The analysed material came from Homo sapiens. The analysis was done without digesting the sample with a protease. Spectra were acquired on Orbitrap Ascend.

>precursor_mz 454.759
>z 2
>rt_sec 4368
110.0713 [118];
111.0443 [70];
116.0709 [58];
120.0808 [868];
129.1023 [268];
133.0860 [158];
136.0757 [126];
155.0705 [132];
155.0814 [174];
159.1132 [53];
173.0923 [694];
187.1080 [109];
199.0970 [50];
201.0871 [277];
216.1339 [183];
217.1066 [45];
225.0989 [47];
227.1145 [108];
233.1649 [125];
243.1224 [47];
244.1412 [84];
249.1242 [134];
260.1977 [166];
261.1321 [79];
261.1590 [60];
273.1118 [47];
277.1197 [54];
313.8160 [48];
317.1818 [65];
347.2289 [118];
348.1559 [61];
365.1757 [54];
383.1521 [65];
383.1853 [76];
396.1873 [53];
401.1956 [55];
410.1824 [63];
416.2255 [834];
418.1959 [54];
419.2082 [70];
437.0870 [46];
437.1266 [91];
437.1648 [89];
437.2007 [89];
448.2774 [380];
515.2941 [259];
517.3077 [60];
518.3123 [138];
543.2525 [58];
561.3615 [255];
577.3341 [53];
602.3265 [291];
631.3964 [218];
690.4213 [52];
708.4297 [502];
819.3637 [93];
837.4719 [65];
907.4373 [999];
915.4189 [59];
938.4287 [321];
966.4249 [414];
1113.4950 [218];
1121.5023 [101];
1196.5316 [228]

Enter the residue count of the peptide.
Its length is 8 residues.

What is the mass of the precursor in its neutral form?
907.503 Da, obtained as 2 × (m/z − 1.00728).

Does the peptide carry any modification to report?
Nope.

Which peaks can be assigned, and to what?
F immonium at 120.0808, a2 at 173.0923, y6 at 708.4297, y4 at 448.2774, b2 at 201.0871, y5 at 561.3615, y2 at 260.1977, y3 at 347.2289, y7 at 837.4719, int. TSK at 317.1818, b3 at 348.1559, y6-H2O at 690.4213

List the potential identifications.
* AEFLTSKL: 0.99

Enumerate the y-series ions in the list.
y2, y3, y4, y5, y6 and y7.

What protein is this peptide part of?
Pyridine nucleotide-disulfide oxidoreductase domain-containing protein 1 (PYROXD1, Q8WU10), residues 190 to 197.